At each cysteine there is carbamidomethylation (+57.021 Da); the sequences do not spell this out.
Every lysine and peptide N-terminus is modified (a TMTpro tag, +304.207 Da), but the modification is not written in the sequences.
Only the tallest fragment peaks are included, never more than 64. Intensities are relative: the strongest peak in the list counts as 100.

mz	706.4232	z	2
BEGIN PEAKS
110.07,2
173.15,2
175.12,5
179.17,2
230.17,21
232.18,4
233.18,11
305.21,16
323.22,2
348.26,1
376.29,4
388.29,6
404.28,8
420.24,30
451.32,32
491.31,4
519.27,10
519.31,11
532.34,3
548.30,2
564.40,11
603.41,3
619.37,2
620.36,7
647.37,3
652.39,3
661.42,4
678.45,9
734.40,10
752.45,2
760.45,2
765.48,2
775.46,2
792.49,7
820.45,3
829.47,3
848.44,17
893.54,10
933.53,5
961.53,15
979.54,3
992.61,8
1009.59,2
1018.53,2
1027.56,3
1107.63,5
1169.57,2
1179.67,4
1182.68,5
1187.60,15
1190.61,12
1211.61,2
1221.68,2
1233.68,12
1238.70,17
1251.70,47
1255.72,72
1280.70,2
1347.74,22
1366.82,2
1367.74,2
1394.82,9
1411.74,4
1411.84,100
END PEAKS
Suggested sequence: N(+0.98)VTNNLK
Estimated probability: 99%
PTMs: deamidation on N1 | Theoretical neutral mass: 1410.8328 Da | Precursor error: -0.7 ppm | Intensity explained: 47% | Backbone bonds with an ion: 6 of 6 | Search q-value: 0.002 | Order not fixed by the main ion series: none
Fragment annotation: {"y1": 451.32, "y2": 564.40, "y3": 678.45, "y4": 792.49, "y5": 893.54, "y6": 992.61, "b1": 420.24, "b2": 519.31, "b3": 620.36, "b4": 734.40, "b5": 848.44, "b6": 961.53, "y3-NH3": 661.42, "y4-NH3": 775.46, "a2": 491.31, "a5": 820.45, "a6": 933.53, "parent": 1411.84, "intact tag": 305.21}

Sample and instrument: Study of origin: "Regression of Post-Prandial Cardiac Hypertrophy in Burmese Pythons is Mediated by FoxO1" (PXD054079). Sample organism: Python bivittatus. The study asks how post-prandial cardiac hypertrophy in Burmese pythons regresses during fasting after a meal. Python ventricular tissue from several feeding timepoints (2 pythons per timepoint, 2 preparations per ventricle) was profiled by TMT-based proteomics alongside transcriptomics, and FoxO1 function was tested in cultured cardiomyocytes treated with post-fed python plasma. Sample details: material: heart ventricle tissue; mixed: pooled feeding timepoints (TMT multiplex). The digestion used trypsin. The experiment used Q Exactive HF-X as its mass spectrometer. The software merged each recognised isotope cluster into one peak at charge 1.